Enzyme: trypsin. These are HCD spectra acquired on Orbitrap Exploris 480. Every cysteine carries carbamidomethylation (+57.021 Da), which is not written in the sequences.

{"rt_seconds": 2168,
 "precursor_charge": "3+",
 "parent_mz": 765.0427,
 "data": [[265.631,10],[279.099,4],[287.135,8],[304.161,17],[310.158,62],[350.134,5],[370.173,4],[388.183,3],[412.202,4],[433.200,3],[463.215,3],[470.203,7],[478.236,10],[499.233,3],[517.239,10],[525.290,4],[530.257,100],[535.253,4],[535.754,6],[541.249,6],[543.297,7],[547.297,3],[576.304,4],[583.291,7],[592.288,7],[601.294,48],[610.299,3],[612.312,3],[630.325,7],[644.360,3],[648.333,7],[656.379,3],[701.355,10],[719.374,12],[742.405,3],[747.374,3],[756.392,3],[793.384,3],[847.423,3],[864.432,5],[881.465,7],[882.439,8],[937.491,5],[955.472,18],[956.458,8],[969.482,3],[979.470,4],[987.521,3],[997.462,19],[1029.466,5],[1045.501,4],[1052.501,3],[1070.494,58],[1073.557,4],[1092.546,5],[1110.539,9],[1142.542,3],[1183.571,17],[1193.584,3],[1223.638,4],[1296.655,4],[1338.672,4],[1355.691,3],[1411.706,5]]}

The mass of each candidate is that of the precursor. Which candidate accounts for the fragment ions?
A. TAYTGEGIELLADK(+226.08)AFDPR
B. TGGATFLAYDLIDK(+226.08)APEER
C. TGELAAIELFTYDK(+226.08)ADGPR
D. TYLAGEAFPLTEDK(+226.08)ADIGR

TGGATFLAYDLIDK(+226.08)APEER, option B. Series b and y, matched ions: 2 for A, 23 for B, 0 for C and 0 for D.

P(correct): 90%
Identified fragments: 265.631 (y(4)²⁺) | 279.099 (int. YD) | 287.135 (b(4)) | 304.161 (y(2)) | 350.134 (int. AYD) | 370.173 (b(5)-H2O) | 388.183 (b(5)) | 433.200 (y(3)) | 478.236 (y(6)²⁺) | 517.239 (b(6)-H2O) | 530.257 (y(4)) | 535.253 (b(6)) | 535.754 (y(7)²⁺) | 583.291 (y(5)-H2O) | 592.288 (y(8)²⁺) | 601.294 (y(5)) | 630.325 (b(7)-H2O) | 648.333 (b(7)) | 701.355 (b(8)-H2O) | 719.374 (b(8)) | 864.432 (b(9)-H2O) | 882.439 (b(9)) | 955.472 (y(6)) | 979.470 (b(10)-H2O) | 997.462 (b(10)) | 1052.501 (y(7)-H2O) | 1070.494 (y(7)) | 1092.546 (b(11)-H2O) | 1110.539 (b(11)) | 1183.571 (y(8)) | 1223.638 (b(12)) | 1296.655 (y(9)) | 1338.672 (b(13)) | 1411.706 (y(10))